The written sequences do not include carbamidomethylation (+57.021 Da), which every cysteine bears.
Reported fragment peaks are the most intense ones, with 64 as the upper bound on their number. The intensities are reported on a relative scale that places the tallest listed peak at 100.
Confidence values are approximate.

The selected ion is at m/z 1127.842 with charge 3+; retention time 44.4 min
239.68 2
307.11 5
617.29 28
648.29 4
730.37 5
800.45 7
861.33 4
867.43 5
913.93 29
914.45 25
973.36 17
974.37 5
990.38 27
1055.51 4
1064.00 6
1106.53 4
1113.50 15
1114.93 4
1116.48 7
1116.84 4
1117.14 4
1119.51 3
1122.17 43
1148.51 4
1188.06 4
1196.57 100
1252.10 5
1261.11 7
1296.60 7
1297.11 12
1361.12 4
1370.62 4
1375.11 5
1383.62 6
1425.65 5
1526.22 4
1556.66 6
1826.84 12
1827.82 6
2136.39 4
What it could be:
1) [Carbamyl]-KCEAEEAEPPAATQPQTSETQTSHLPESER - highly likely
Modified residues: carbamylation on the N-terminus; From protein: Apoptotic chromatin condensation inducer in the nucleus (ACIN1, Q9UKV3); Neutral mass: 3380.504 Da
Assignments: 617.29 y5, 730.37 y6, 861.33 b7, 867.43 y7, 913.93 y16(2+), 973.36 b8-NH3, 990.38 b8, 1055.51 y9, 1064.00 y19(2+), 1122.17 precursor-NH3(3+), 1188.06 y22-NH3(2+), 1196.57 y22(2+), 1252.10 y23-H2O(2+), 1261.11 y23(2+), 1296.60 y24(2+), 1361.12 y25(2+), 1425.65 y26(2+), 1826.84 y16

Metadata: Organism: Homo sapiens. Recorded for this sample: strain: U2OS; treatment: hydroxyurea; time: 2 h; extract: His10-SUMO-2 conjugate purification (denaturing). The peptides come from proteins digested with trypsin. Fragmentation technique: HCD.